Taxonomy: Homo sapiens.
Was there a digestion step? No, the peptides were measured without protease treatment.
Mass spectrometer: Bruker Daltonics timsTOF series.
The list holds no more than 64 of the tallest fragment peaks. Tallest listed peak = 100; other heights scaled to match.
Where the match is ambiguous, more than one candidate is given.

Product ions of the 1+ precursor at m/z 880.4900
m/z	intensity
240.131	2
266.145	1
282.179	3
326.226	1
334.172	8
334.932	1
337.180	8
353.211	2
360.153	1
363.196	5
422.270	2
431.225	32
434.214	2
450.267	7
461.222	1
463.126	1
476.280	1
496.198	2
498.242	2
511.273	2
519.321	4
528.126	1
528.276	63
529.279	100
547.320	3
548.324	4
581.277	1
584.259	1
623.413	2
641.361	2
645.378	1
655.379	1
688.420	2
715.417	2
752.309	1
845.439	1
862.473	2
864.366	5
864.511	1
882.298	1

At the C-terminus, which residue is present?
Phenylalanine [F].

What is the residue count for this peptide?
Length: 9 residues.

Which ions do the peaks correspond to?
[(240.131, "b3"), (266.145, "PPA internal"), (282.179, "PAL internal"), (334.172, "y3"), (353.211, "b4"), (363.196, "PPPA internal"), (422.270, "a5"), (431.225, "y4"), (450.267, "b5"), (476.280, "PALPP internal"), (519.321, "a6"), (528.276, "y5"), (547.320, "b6"), (641.361, "y6"), (715.417, "b8"), (862.473, "precursor-H2O")]

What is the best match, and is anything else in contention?
APALPPPAF (99%)

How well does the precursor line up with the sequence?
Calculation gives m/z 880.4927, hence an error of -3.1 ppm.

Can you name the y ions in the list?
y3, y4, y5 and y6.